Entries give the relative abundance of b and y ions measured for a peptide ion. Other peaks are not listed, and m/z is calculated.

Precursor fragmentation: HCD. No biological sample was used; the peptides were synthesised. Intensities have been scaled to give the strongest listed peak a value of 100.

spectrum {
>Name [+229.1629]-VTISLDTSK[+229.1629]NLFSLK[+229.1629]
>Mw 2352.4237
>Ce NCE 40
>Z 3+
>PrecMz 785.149
# peak_mz  abundance  ion
1610.952  5  y10
1495.925  5  y9
1394.877  5  y8
1307.845  3  y7
1046.593  14  b8
1013.103  29  y14 2+
962.580  14  y13 2+
959.561  9  b7
950.587  36  y6
933.043  12  b13 2+
906.038  21  y12 2+
889.527  18  b12 2+
862.522  9  y11 2+
858.513  70  b6
836.544  23  y5
815.993  17  b11 2+
805.980  11  y10 2+
759.451  42  b10 2+
748.466  59  y9 2+
743.486  12  b5
723.460  55  y4
702.429  15  b9 2+
697.942  12  y8 2+
654.426  14  y7 2+
630.402  39  b4
576.392  58  y3
543.370  38  b3
489.360  35  y2
430.286  79  b2
376.276  100  y1
329.239  92  b1
}

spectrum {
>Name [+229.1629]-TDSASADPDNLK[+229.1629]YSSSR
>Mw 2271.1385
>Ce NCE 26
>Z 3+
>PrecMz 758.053
# peak_mz  abundance  ion
1395.743  3  y10
1183.663  2  y8
1089.490  6  b9
1049.521  3  b16 2+
971.471  2  y16 2+
956.536  2  y6
918.973  1  b13 2+
913.958  4  y15 2+
877.410  59  b7
837.441  2  b12 2+
762.383  4  b6
698.375  100  y10 2+
691.346  5  b5
649.849  1  y9 2+
604.314  6  b4
599.278  3  y5
592.335  31  y8 2+
535.314  2  y7 2+
533.277  4  b3
446.245  12  b2
436.215  2  y4
349.183  1  y3
331.218  4  b1
175.119  6  y1
}

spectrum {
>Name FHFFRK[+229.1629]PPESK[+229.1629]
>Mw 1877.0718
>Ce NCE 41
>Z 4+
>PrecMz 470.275
# peak_mz  abundance  ion
786.456  39  y5
689.403  33  y4
592.350  14  y3
577.675  14  y10 3+
572.361  13  y6 2+
546.819  2  b6 2+
531.989  100  y9 3+
482.966  23  y8 3+
463.308  44  y2
433.943  2  y7 3+
432.203  8  b3
393.732  13  y5 2+
376.276  32  y1
368.190  2  b5 2+
345.205  8  y4 2+
285.135  61  b2
}

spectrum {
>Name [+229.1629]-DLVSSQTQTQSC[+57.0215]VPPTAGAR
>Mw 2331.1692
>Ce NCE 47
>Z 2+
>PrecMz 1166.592
# peak_mz  abundance  ion
960.520  2  b7
928.467  1  y9
859.472  4  b6
768.436  2  y8
731.414  4  b5
669.368  16  y7
644.382  10  b4
572.315  3  y6
557.350  20  b3
475.262  1  y5
458.281  37  b2
374.215  5  y4
345.197  100  b1
303.178  3  y3
246.156  2  y2
175.119  15  y1
}

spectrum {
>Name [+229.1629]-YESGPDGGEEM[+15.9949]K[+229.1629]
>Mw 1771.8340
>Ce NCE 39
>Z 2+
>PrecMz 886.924
# peak_mz  abundance  ion
1251.572  6  y10
1250.537  10  b10
1164.540  5  y9
1121.495  13  b9
1107.519  2  y8
1010.466  1  y7
992.452  8  b8
935.431  6  b7
895.439  13  y6
878.409  96  b6
838.418  3  y5
781.396  5  y4
763.382  4  b5
666.330  33  b4
652.354  5  y3
609.308  43  b3
554.263  1  y8 2+
522.276  100  b2
393.234  84  b1
376.276  59  y1
}

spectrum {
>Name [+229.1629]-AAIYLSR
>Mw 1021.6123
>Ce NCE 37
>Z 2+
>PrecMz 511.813
# peak_mz  abundance  ion
761.476  32  b5
722.420  22  y6
651.382  10  y5
648.392  93  b4
538.298  10  y4
485.328  79  b3
375.235  5  y3
372.244  36  b2
301.207  21  b1
262.151  8  y2
175.119  100  y1
}

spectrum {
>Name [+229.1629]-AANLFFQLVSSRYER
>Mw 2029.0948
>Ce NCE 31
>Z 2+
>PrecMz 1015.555
# peak_mz  abundance  ion
1134.651  8  b8
1021.567  15  b7
1009.543  8  y8
928.499  46  b14 2+
893.508  23  b6
797.390  8  y6
746.440  31  b5
710.358  8  y5
599.371  46  b4
486.287  46  b3
467.225  15  y3
372.244  31  b2
301.207  38  b1
175.119  100  y1
}

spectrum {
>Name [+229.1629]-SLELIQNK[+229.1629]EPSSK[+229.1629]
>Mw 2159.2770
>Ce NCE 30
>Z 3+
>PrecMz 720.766
# peak_mz  abundance  ion
922.548  20  y12 2+
801.485  20  y10 2+
785.497  20  b5
776.435  10  y5
757.453  100  b9 2+
744.943  10  y9 2+
692.932  30  b8 2+
688.401  50  y8 2+
672.413  20  b4
647.393  70  y4
624.372  10  y7 2+
567.350  10  y6 2+
559.329  20  b3
376.276  20  y1
}